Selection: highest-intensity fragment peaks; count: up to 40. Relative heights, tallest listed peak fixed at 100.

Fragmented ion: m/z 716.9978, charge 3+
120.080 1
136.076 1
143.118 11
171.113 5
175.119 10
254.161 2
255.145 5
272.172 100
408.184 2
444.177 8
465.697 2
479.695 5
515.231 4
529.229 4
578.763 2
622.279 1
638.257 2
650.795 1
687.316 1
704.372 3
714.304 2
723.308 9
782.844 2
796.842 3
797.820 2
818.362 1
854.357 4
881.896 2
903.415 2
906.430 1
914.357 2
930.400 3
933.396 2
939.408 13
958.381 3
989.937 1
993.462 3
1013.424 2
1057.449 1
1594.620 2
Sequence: GILGYTEDAVVSSDFLGDPR + a calcium ion in place of two protons (+37.947 Da) (site open)
Estimated probability: 40%
Observed mass: 2147.972 Da
Interpreted peaks:
272.172	y2
143.118	a2
175.119	y1
171.113	b2
255.145	y2-NH3
704.372	y6
993.462	y9
958.381	b9
254.161	y2-H2O
933.396	y17 2+
906.430	y8
136.076	Y immonium
120.080	F immonium
1057.449	b10
989.937	y18 2+

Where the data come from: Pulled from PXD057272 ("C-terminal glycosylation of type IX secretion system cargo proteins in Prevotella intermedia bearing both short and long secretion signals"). Taxon: Prevotella intermedia ATCC 25611 = DSM 20706. Sample conditions: strain: ATCC 25611; medium: brain-heart infusion and tryptic soy broth with hemin, vitamin K and cysteine; time: 24 h growth. Peptides were produced with trypsin as the protease. Data acquired on Orbitrap Fusion Lumos.